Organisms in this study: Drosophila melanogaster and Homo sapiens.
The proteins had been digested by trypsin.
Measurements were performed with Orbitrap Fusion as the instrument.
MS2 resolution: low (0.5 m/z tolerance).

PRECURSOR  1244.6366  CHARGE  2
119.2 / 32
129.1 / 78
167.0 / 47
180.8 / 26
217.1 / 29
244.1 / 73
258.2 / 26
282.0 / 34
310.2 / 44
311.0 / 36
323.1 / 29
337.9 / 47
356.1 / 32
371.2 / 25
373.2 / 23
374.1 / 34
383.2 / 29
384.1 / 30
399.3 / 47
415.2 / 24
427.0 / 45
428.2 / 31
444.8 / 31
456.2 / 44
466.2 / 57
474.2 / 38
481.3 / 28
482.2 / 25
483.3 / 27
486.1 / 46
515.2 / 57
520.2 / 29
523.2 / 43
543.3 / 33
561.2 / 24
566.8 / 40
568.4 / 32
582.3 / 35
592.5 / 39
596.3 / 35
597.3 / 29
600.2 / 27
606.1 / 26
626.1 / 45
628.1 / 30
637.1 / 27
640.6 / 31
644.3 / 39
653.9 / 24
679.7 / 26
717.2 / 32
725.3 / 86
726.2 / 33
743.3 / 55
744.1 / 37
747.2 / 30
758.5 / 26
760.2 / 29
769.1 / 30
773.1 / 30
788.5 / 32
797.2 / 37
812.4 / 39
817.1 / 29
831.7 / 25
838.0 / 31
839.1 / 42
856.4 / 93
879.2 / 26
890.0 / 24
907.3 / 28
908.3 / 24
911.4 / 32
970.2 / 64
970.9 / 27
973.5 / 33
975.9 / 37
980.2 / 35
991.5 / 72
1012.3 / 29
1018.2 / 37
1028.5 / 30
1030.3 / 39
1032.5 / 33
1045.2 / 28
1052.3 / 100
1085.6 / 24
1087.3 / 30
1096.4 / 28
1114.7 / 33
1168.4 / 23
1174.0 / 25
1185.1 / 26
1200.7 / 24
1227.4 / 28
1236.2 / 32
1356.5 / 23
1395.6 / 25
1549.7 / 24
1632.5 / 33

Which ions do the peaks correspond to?
- 310.2: y2
- 466.2: y4
- 725.3: y6
- 812.4: y7
- 788.5: y14^2+
- 817.1: y15^2+
- 973.5: y18^2+
- 244.1: b2
- 373.2: b3
- 486.1: b4
- 543.3: b5
- 644.3: b6
- 743.3: b7
- 856.4: b8
- 129.1: y1-18
- 356.1: b3-17
- 515.2: a5
- 726.2: y6 isotope

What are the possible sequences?
#1 DKELGTVIGIDLGTTYSC[+57.0215]VGVYK	99%

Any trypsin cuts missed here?
No cut occurred after K2, so the count is 1.

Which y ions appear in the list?
y2, y4, y6, y7, y14, y15 and y18.

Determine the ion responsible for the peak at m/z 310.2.
The signal at m/z 310.2 corresponds to y2, namely the last 2 residues (YK), charge 1+.

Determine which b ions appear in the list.
b2, b3, b4, b5, b6, b7 and b8.